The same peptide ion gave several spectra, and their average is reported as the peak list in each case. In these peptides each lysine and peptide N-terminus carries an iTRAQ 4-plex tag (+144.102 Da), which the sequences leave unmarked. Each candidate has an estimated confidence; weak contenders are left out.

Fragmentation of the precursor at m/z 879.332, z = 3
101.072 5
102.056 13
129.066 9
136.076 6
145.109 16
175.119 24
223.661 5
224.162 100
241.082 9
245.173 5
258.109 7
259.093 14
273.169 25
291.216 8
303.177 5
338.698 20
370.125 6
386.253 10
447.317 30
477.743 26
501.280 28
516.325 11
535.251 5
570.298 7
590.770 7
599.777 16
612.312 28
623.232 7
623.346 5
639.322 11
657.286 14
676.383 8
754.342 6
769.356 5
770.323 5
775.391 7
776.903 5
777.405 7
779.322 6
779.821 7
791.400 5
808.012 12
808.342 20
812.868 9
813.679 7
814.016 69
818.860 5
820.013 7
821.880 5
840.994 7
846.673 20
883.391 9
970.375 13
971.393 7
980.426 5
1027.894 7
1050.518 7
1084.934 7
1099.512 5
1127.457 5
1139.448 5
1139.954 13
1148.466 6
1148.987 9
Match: QIDS(+79.97)S(+79.97)EDEDDEDYDNDKR
Assignment confidence: 99%
PTMs: phosphorylation on S4 and phosphorylation on S5; Formula: C93[13C]6H152N26[15N]2O52P2; Source protein: Chromodomain-helicase-DNA-binding protein 1 (Chd1, P40201); Taxon: Mus musculus; Residues whose order the peaks leave open: S4-D7, E8-D9, Y13-D14, N15-D16
Annotated peaks:
101.072 5 imm Q
102.056 13 imm E
129.066 9 none
136.076 6 imm Y
145.109 16 cleaved tag
175.119 24 y1
223.661 5 none
224.162 100 y2^2
241.082 9 none
245.173 5 a1
258.109 7 none
259.093 14 none
273.169 25 b1
291.216 8 none
303.177 5 none
338.698 20 y4^2
370.125 6 none
386.253 10 b2
447.317 30 y2
477.743 26 y6^2
501.280 28 b3
516.325 11 none
535.251 5 y7^2
570.298 7 b4-98
590.770 7 y8-18^2
599.777 16 y8^2
612.312 28 none
623.232 7 none
623.346 5 none
639.322 11 none
657.286 14 y9^2
676.383 8 y4
754.342 6 none
769.356 5 none
770.323 5 y11-18^2
775.391 7 none
776.903 5 none
777.405 7 none
779.322 6 y11^2
779.821 7 y11^2 iso1
791.400 5 none
808.012 12 none
808.342 20 none
812.868 9 none
813.679 7 none
814.016 69 none
818.860 5 none
820.013 7 none
821.880 5 none
840.994 7 none
846.673 20 precursor-98^3
883.391 9 none
970.375 13 none
971.393 7 none
980.426 5 none
1027.894 7 none
1050.518 7 none
1084.934 7 none
1099.512 5 none
1127.457 5 none
1139.448 5 none
1139.954 13 none
1148.466 6 none
1148.987 9 none

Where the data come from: Species of origin: Mus musculus. Ion dissociation was performed by HCD.